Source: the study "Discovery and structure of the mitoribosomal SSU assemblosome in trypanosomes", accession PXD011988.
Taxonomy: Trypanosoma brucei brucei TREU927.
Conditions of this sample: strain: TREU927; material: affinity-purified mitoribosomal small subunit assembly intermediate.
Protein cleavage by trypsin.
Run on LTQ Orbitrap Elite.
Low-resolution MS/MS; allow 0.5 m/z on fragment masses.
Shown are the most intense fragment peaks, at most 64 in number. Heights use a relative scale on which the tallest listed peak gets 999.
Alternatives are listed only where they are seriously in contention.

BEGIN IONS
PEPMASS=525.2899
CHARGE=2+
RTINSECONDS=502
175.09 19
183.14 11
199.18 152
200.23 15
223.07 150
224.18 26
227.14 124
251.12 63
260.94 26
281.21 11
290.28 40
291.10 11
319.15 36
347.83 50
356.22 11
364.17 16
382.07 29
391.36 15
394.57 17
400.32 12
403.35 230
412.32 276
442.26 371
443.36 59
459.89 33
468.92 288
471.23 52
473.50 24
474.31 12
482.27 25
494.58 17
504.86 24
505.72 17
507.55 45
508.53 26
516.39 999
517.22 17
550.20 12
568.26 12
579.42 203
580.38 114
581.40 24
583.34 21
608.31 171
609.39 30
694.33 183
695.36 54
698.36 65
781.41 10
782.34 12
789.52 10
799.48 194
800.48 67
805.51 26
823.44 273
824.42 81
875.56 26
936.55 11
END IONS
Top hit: LLEDHPAVR, confident, 99%
Molecular formula: C46H76N14O14; Monoisotopic mass: 1048.5665 Da; Mass error: -1.2 ppm; Backbone bonds with an ion: 6 of 8; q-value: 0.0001; Species: Trypanosoma brucei; Precursor neutral mass: 1048.565 Da
Annotated peaks: 175.09 -> y1 | 442.26 -> y4 | 579.42 -> y5 | 290.28 -> y5^2 | 694.33 -> y6 | 347.83 -> y6^2 | 823.44 -> y7 | 412.32 -> y7^2 | 468.92 -> y8^2 | 227.14 -> b2 | 471.23 -> b4 | 608.31 -> b5 | 875.56 -> b8 | 805.51 -> y7-H2O | 403.35 -> y7-H2O^2 | 199.18 -> a2 | 516.39 -> precursor-H2O^2 | 443.36 -> y4 M+1 | 609.39 -> b5 M+1 | 695.36 -> y6 M+1 | 824.42 -> y7 M+1